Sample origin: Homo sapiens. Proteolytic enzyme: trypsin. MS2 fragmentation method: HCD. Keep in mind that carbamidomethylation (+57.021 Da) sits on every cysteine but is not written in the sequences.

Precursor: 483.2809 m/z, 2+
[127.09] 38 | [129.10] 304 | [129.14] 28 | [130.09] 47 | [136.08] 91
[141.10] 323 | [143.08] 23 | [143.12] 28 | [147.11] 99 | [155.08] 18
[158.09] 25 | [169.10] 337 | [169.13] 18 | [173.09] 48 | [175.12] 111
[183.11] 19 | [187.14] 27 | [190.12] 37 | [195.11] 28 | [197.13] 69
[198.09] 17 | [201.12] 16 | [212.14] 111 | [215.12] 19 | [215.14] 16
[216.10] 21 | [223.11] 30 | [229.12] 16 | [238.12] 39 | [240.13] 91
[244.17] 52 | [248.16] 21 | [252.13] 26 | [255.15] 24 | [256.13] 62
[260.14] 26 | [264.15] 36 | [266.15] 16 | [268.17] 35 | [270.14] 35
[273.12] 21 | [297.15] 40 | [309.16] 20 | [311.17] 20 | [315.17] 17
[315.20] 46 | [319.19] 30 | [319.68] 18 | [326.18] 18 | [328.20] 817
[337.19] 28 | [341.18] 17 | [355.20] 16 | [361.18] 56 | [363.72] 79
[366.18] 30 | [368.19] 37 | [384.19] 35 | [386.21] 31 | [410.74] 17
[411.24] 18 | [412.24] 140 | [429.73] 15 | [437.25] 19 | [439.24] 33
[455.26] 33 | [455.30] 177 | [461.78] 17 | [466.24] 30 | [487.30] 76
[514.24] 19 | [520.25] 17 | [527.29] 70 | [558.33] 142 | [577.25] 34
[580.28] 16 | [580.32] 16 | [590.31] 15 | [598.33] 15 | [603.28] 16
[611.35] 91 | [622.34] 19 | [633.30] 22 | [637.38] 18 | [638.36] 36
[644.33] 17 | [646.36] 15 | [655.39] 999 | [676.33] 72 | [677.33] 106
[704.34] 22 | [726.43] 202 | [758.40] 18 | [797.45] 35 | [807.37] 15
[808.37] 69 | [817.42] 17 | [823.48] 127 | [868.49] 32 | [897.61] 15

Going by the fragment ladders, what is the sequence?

Precursor (2+) at m/z 483.2809: neutral mass 964.547 Da.

y series, read from the C-terminus, starting from water plus a proton (19.018):
y1 147.11: +128.09 = K
y2 244.17: +97.06 = P
y4 487.30: +243.13 = a mass that would fit D + K, or R + S
y5 558.33: +71.03 = A
y6 655.39: +97.06 = P
y7 726.43: +71.04 = A
y8 823.48: +97.05 = P
Going from the last y ion to the whole peptide (MH+): 142.07 = tentatively A + A

The b series goes from the N-terminus, and its starting value is a proton (1.007):
b ion 143.08: +142.07 = tentatively A + A
b ion 240.13: +97.05 = P
b ion 311.17: +71.04 = A

Partial sequence: [142.07]PAPA[243.13]PK.

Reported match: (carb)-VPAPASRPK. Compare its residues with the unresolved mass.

142.07: (carb)-V, 142.074 by calculation
243.13: SR, 243.133 by calculation
The peptide's calculated mass is 964.545 Da.

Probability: 99%
Ions assigned:
129.10  y1-H2O
130.09  y1-NH3
141.10  internal-PA-CO
143.08  b1
147.11  y1
169.10  internal-PA
212.14  a2
238.12  internal-PAS-H2O
240.13  b2
244.17  y2
256.13  internal-PAS
266.15  internal-PAP
311.17  b3
319.19  y6-H2O 2+
319.68  y6-NH3 2+
328.20  y6 2+
337.19  internal-PAPA
363.72  y7 2+
412.24  y8 2+
487.30  y4
558.33  y5
580.32  internal-PAPASR
637.38  y6-H2O
638.36  y6-NH3
655.39  y6
726.43  y7
823.48  y8